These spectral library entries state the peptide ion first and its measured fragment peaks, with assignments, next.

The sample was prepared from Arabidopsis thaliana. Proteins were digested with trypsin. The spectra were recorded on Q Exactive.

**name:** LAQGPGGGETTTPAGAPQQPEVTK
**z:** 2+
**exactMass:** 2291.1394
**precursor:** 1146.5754
144.676, int 14
147.112, int 17 = y1
214.280, int 21
216.870, int 21
226.118, int 24 = int PQ
227.102, int 43 = int PE
248.160, int 54 = y2
285.114, int 18
296.755, int 22
322.268, int 23
347.227, int 35 = y3
354.176, int 40 = int PQQ
370.208, int 27 = b4
380.154, int 51
398.166, int 52 = int PGGGE
427.217, int 36 = int PEVT
437.176, int 53
566.223, int 35
573.319, int 448 = y5
573.330, int 70
581.305, int 46 = b7
650.326, int 81
651.342, int 13
657.154, int 30
684.355, int 50 = y6-NH3
701.385, int 54 = y6
716.370, int 32
722.311, int 36
767.361, int 52 = b9
868.392, int 35
886.374, int 40
926.489, int 750 = y8
951.456, int 43 = b11-H2O
961.970, int 347 = y20++
990.482, int 443 = y21++
998.531, int 34
1034.490, int 59
1046.499, int 42
1054.524, int 281 = y22++
1070.505, int 112 = b12
1129.056, int 54
1205.653, int 46
1222.636, int 1000 = y12
1295.635, int 40 = b15
1323.684, int 193 = y13
1331.629, int 35
1349.661, int 57
1366.647, int 195 = b16
1424.736, int 142 = y14
1525.774, int 177 = y15
1719.817, int 125 = b19
Match confidence: 99%

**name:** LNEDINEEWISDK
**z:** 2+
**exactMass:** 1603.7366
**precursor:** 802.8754
147.112, int 89 = y1
159.092, int 80 = imm W
169.133, int 25
172.071, int 81
173.087, int 32
175.118, int 36
183.112, int 143 = int IS-H2O
194.082, int 24
199.070, int 29
200.138, int 60 = a2
201.122, int 46 = int IS
209.140, int 35
211.107, int 175 = b2-NH3
215.139, int 27
216.097, int 80 = int NE-CO
217.133, int 46
223.107, int 24
226.082, int 65 = int NE-H2O
226.118, int 28
228.134, int 450 = b2
234.137, int 30
237.134, int 48
244.092, int 210 = int NE
245.072, int 29
262.139, int 93 = y2
271.139, int 130
312.155, int 45
325.186, int 24
329.180, int 34 = a3
331.161, int 22 = y3-H2O
336.200, int 22
340.149, int 145 = b3-NH3
341.216, int 39
343.161, int 77 = int DIN
349.168, int 557 = y3
359.118, int 147 = int NED
370.206, int 77
373.134, int 68 = int NEE
383.192, int 48
427.178, int 25
437.166, int 60
444.204, int 24 = a4
455.175, int 257 = b4-NH3
462.254, int 276 = y4
472.202, int 349 = b4
473.270, int 151
502.225, int 25 = y8-NH3++
522.257, int 23
540.266, int 35
559.215, int 59 = int NEEW
571.308, int 25
578.268, int 23
583.236, int 30
585.281, int 65 = b5
586.777, int 47
644.315, int 28
648.330, int 306 = y5
669.394, int 35
672.296, int 78
676.353, int 28
682.305, int 27 = b6-NH3
700.337, int 58
708.332, int 49
710.870, int 21
712.274, int 36
726.412, int 58
737.829, int 45
742.304, int 29
759.356, int 54 = y6-H2O
777.374, int 256 = y6
797.049, int 83
813.444, int 150
888.404, int 51 = y7-H2O
906.408, int 262 = y7
916.371, int 44
940.371, int 29
960.426, int 21
969.519, int 25
985.439, int 70
1003.429, int 86 = y8-NH3
1020.457, int 1000 = y8
1033.569, int 66
1085.552, int 30
1107.539, int 33
1116.577, int 22
1133.545, int 418 = y9
1135.625, int 138
1143.511, int 32
1148.589, int 26
1155.571, int 33
1171.552, int 34
1233.685, int 137
1248.571, int 543 = y10
1261.680, int 23
1333.759, int 34
1359.612, int 113 = y11-H2O
1377.612, int 614 = y11
1387.608, int 31
1491.654, int 144 = y12
1502.618, int 121
Match confidence: 99%

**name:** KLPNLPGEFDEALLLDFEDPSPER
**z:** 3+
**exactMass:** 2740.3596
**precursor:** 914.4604
175.119, int 53 = y1
185.127, int 25 = int AL
199.180, int 40
212.102, int 69 = int PN
228.134, int 31 = int NL
233.165, int 25
235.107, int 23
242.186, int 41 = b2
261.159, int 23
262.118, int 64
277.117, int 23 = int EF
284.124, int 39 = int PGE
316.113, int 20 = int DEA
325.187, int 96 = int LPN
342.205, int 32
375.203, int 26
384.186, int 34 = y3-NH3
388.229, int 30
392.144, int 39 = int EFD
401.214, int 96 = y3
408.260, int 23
431.264, int 40
438.270, int 24 = int LPNL
453.281, int 23 = b4
472.218, int 19
488.246, int 43 = y4
503.256, int 38
538.371, int 19 = a5
543.291, int 19
546.219, int 70 = int PGEFD
549.341, int 51 = b5-NH3
566.364, int 192 = b5
571.289, int 20
585.298, int 1000 = y5
588.316, int 43
599.293, int 27
606.815, int 22
612.296, int 19 = b11-NH3++
616.338, int 41
620.813, int 103 = b11++
642.326, int 69
647.821, int 65 = b12-NH3++
656.332, int 307 = b12++
659.320, int 28 = y11++
675.260, int 51 = int PGEFDE
679.453, int 32
690.365, int 52
698.875, int 107
700.325, int 241 = y6
704.363, int 71 = b13-NH3++
712.873, int 285 = b13++
727.854, int 29
729.425, int 59
746.296, int 69
755.417, int 77
760.406, int 46 = b14-H2O++
769.415, int 197 = b14++
825.960, int 57 = b15++
829.366, int 215 = y7
849.484, int 36 = b8
859.380, int 118
870.406, int 25
883.473, int 34 = b16++
905.992, int 63
942.538, int 106
957.004, int 20 = b17++
972.463, int 106
976.437, int 331 = y8
987.465, int 27
996.549, int 34 = b9
999.440, int 30
1041.605, int 64
1070.483, int 41
1073.441, int 63
1082.563, int 27
1085.543, int 46
1091.461, int 789 = y9
1100.564, int 36
1112.643, int 134
1148.597, int 21
1166.532, int 23
1183.563, int 93
1186.532, int 36 = y10-H2O
1204.546, int 638 = y10
1213.650, int 44
1240.691, int 206
1283.599, int 180
1296.646, int 96
1311.656, int 322 = b12
1317.629, int 256 = y11
1339.763, int 64
1396.753, int 22 = a13
1409.732, int 30
1424.739, int 268 = b13
1430.720, int 59 = y12
1453.785, int 65
1501.745, int 20 = y13
1537.828, int 117 = b14
1558.849, int 40
1764.926, int 22
Match confidence: 99%

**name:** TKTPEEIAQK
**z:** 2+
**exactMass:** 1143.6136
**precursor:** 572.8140
143.118, int 20
143.428, int 18
145.781, int 15
147.113, int 69 = y1
150.129, int 14
167.118, int 21
175.119, int 47
185.129, int 48 = int IA
212.141, int 84 = b2-H2O
213.121, int 22 = b2-NH3
226.118, int 57
227.102, int 33 = int PE
230.150, int 494 = b2
240.135, int 28
244.131, int 35
248.161, int 32
258.145, int 85 = y2-NH3
269.161, int 85
272.174, int 253
276.169, int 27
287.171, int 32
288.710, int 20
296.159, int 51
313.188, int 65 = b3-H2O
331.198, int 296 = b3
343.200, int 29
346.209, int 102 = y3
350.328, int 24
356.144, int 37 = int PEE
387.180, int 37
401.187, int 34
407.718, int 102 = y7++
435.216, int 28
449.238, int 61 = y8-H2O++
457.197, int 30
459.295, int 57 = y4
469.229, int 36 = int PEEI
522.291, int 55 = y9++
531.761, int 33
540.272, int 330 = b5-NH3
541.265, int 25
558.262, int 34
563.809, int 134 = precursor-H2O++
588.337, int 35 = y5
668.325, int 72 = b6-H2O
686.326, int 91
717.376, int 71 = y6
729.976, int 34
737.342, int 48
801.343, int 75
814.431, int 1000 = y7
836.426, int 47
897.465, int 141 = y8-H2O
900.410, int 92
915.478, int 704 = y8
920.430, int 51
933.406, int 35
951.450, int 78
1015.445, int 148
1032.256, int 35
Match confidence: 99%

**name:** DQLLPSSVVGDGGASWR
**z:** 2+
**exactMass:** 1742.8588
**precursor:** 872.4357
175.119, int 12 = y1
227.066, int 27 = b2-NH3
244.093, int 372 = b2
340.150, int 14 = b3-NH3
357.177, int 402 = b3
371.191, int 17 = int PSSV
442.268, int 17 = a4
453.237, int 15 = b4-NH3
470.262, int 68 = b4
633.311, int 93 = y6
637.810, int 121 = y13++
694.352, int 47 = y14++
733.389, int 16
748.341, int 13 = y7
805.359, int 98 = y8
904.427, int 94 = y9
1003.498, int 29 = y10
1090.525, int 30 = y11
1177.562, int 41 = y12
1256.593, int 25 = y13-H2O
1274.612, int 1000 = y13
1387.700, int 59 = y14
1500.773, int 22 = y15
Match confidence: 99%